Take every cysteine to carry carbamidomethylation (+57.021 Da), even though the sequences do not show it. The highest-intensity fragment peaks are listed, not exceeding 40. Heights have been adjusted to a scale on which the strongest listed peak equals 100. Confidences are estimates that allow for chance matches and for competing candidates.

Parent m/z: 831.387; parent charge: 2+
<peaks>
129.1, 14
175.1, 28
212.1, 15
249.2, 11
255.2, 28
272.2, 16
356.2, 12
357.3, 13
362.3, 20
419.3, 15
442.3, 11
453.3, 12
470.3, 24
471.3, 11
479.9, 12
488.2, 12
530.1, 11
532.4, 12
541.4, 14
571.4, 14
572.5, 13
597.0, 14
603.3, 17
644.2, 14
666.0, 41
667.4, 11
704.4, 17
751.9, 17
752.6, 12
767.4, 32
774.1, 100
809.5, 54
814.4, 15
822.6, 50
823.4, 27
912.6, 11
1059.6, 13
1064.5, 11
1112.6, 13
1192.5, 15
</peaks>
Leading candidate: DTDRDFAHYAPTPR
Assignment confidence: 0.99
Close rivals: none
Modified residues: none
Source protein: Pirin domain protein (MSMEG_0049, A0QNH9)
Position in protein: 144-157
Precursor neutral mass: 1660.759 Da
Residues the ladder does not order: T2-D3, A7-H8, P11-T12
Peak annotations: y(1) (175.1); y(2)-NH3 (255.2); y(2) (272.2); y(3)-NH3 (356.2); y(4)-NH3 (453.3); y(4) (470.3); b(8)++ (479.9); b(4) (488.2); y(5) (541.4); b(10)++ (597.0); b(5) (603.3); y(11)++ (666.0); y(6) (704.4); y(13)++ (774.1); precursor-H2O++ (822.6); y(8) (912.6); y(9) (1059.6); b(10) (1192.5)

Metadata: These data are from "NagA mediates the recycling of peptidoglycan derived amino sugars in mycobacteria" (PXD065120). The sample was sourced from Mycolicibacterium smegmatis. Experimental condition: material: whole cells; medium: Middlebrook 7H9; time: mid-exponential phase (OD600 0.8); genotype: wild type. Proteolysis was carried out with trypsin. Note that the instrument was Orbitrap Fusion. Fragment masses are of low resolution, good to about 0.5 m/z.